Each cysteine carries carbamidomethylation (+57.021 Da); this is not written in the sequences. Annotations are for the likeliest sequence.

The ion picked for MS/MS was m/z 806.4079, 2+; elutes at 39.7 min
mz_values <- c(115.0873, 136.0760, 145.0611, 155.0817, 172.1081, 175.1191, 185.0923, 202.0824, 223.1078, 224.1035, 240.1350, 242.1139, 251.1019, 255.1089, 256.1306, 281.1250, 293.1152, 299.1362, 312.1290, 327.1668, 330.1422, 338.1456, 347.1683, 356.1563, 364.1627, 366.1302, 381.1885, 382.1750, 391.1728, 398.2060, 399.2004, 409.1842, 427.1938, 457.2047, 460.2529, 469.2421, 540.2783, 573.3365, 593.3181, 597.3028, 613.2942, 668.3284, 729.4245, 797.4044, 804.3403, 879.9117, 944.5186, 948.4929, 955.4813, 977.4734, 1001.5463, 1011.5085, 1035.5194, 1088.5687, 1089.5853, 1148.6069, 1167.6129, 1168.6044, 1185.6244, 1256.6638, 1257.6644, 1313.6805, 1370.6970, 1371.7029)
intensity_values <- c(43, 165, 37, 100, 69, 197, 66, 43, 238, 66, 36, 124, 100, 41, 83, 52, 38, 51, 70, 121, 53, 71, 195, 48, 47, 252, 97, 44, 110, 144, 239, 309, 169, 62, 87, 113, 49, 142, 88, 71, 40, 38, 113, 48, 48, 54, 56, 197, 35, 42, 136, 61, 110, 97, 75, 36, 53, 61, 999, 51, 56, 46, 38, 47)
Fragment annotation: 175.1191 = y(1); 347.1683 = y(3); 460.2529 = y(4); 573.3365 = y(5); 729.4245 = y(7); 944.5186 = y(9); 1001.5463 = y(10); 1088.5687 = y(11); 1185.6244 = y(12); 593.3181 = y(12)²⁺; 1256.6638 = y(13); 1313.6805 = y(14); 1370.6970 = y(15); 155.0817 = b(2); 242.1139 = b(3); 299.1362 = b(4); 356.1563 = b(5); 427.1938 = b(6); 330.1422 = y(3)-NH3; 1167.6129 = y(12)-H2O; 1168.6044 = y(12)-NH3; 224.1035 = b(3)-H2O; 281.1250 = b(4)-H2O; 338.1456 = b(5)-H2O; 409.1842 = b(6)-H2O; 399.2004 = a(6); 797.4044 = precursor-H2O²⁺; 145.0611 = internal GS; 185.0923 = internal PS; 202.0824 = internal GSG; 256.1306 = internal APS; 457.2047 = internal PSGSQ; 1257.6644 = y(13) 13C; 1371.7029 = y(15) 13C
Interpretation: PGSGGAPSGSQGVLIGDR (confidence 0.99)
Formula: C66H110N22O25; Monoisotopic mass: 1610.8012 Da; Matched intensity: 61%; Cleavages seen: 13 of 17; Stretches of unproven order: P1-G2, S10-Q11, G12-V13, G16-D17

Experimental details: The analysed material came from Homo sapiens. The peptide ions were fragmented by HCD.